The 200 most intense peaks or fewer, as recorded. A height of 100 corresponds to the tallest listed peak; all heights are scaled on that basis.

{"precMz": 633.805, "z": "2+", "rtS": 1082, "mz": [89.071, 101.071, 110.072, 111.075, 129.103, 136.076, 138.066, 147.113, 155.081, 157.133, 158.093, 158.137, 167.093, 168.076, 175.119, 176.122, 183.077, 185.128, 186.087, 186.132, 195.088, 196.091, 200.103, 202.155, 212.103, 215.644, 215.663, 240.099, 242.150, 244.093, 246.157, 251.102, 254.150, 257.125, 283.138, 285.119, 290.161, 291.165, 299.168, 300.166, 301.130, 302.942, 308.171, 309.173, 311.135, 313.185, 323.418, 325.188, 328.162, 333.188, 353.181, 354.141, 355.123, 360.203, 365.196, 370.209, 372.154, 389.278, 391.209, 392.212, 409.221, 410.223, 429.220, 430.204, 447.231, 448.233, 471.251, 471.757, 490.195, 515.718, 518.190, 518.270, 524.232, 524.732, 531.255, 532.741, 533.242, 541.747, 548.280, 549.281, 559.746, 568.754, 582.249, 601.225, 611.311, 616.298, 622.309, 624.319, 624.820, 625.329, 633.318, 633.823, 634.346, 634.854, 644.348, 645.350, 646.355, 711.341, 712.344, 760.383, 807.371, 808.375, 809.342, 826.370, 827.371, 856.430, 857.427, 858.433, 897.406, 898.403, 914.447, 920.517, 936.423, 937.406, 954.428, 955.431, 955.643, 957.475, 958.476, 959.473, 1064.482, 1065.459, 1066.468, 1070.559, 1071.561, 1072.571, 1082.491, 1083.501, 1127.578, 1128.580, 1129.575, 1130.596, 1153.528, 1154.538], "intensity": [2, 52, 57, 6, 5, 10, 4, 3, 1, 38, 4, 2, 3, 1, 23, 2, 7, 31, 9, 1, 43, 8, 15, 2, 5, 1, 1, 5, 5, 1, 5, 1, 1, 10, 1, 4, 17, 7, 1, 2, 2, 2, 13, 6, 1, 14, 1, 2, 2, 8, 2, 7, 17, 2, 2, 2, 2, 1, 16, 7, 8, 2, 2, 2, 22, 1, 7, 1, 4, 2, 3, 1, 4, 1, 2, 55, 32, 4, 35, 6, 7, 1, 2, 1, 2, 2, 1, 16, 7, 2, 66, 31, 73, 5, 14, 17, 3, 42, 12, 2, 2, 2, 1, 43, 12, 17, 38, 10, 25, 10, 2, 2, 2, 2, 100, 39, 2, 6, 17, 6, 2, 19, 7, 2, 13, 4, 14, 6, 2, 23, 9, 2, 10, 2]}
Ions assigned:
y1 175.119
y2 246.157
y3 333.188
y4 447.231
y5 548.280
y6 711.341
y7 826.370
y8 897.406
y9 954.428
y10 1082.491
y10 2+ 541.747
y11 1153.528
b2 185.128
b3 313.185
b4 370.209
y1-NH3 158.093
y4-H2O 429.220
y4-NH3 430.204
y5-NH3 531.255
y7-NH3 809.342
y9-H2O 936.423
y9-NH3 937.406
y10-H2O 1064.482
y10-NH3 1065.459
y10-H2O 2+ 532.741
y11-NH3 2+ 568.754
b4-NH3 353.181
a2 157.133
int(QG) 186.087
int(AQ) 200.103
int(GAD) 244.093
int(AQG) 257.125
int(AQGA) 328.162
int(QGAD) 372.154
imm. Q 101.071
imm. Y 136.076
a2 M+1 158.137
y1 M+1 176.122
b2 M+1 186.132
y4 M+1 448.233
y10-H2O 2+ M+1 533.242
y5 M+1 549.281
y6 M+1 712.344
y7 M+1 827.371
y8 M+1 898.403
y9 M+1 955.431
y10-NH3 M+1 1066.468
y10 M+1 1083.501
y11 M+1 1154.538
Call: LAQGADYTNSAR
Confidence in the match: 0.99
Modified residues: none | Chemical formula: C52H83N17O20 | Calculated mass: 1265.6000 Da | Explained intensity: 51% | Cleavages seen: 11 of 11 | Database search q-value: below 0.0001 | Protein: Glutamate synthase(Ferredoxin) (FRAAL2367, Q0RN73) | Position in protein: 398-409 | Organism: Frankia alni | Order not shown by the fragments: none
Likely co-fragmented peptide: HGLTPDGQVGQR, 2+, precursor 632.82. Ions: b2 195.088, b3 308.171, b4 409.221, y6 644.348, y8 856.430, y9 957.475, y10 1070.559, y11 1127.578

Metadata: The sample derives from Frankia alni ACN14a. Conditions of this sample: strain: ACN14a. Digestion: trypsin. The spectra were recorded on Q Exactive.